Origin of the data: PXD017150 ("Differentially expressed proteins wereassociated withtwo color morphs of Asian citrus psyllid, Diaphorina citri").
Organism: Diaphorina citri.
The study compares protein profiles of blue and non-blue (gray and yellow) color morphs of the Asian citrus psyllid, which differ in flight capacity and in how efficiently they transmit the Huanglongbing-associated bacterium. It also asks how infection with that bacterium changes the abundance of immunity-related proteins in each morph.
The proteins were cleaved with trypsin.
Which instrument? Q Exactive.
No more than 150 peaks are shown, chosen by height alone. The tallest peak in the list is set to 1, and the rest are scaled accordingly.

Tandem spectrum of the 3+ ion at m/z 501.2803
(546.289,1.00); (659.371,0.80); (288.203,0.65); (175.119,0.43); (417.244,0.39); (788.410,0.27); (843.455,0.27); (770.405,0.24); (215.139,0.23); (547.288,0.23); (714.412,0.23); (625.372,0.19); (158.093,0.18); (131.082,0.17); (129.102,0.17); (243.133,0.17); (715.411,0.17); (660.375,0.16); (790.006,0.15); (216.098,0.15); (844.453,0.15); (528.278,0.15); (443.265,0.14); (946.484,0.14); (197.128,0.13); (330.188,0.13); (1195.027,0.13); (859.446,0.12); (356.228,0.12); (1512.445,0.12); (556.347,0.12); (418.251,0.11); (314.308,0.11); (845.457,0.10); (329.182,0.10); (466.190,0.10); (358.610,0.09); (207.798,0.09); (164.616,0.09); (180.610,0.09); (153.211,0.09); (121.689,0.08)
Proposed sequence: KVQSLSAELEELR
ID confidence: firm, 99%
Could also be: none
Monoisotopic mass: 1500.8148 Da
Precursor error: +2.9 ppm
Matched intensity: 82%
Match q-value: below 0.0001
Assignments:
175.119  y1+
288.203  y2+
417.244  y3+
546.289  y4+
659.371  y5+
330.188  y5++
788.410  y6+
859.446  y7+
946.484  y8+
356.228  b3+
443.265  b4+
556.347  b5+
714.412  b7+
843.455  b8+
158.093  y1-NH3+
528.278  y4-H2O+
770.405  y6-H2O+
625.372  b6-H2O+
215.139  internal EL-CO
216.098  internal QS
243.133  internal EL
329.182  internal QSL
418.251  y3+ M+1
547.288  y4+ M+1
660.375  y5+ M+1
715.411  b7+ M+1
844.453  b8+ M+1
845.457  b8+ M+2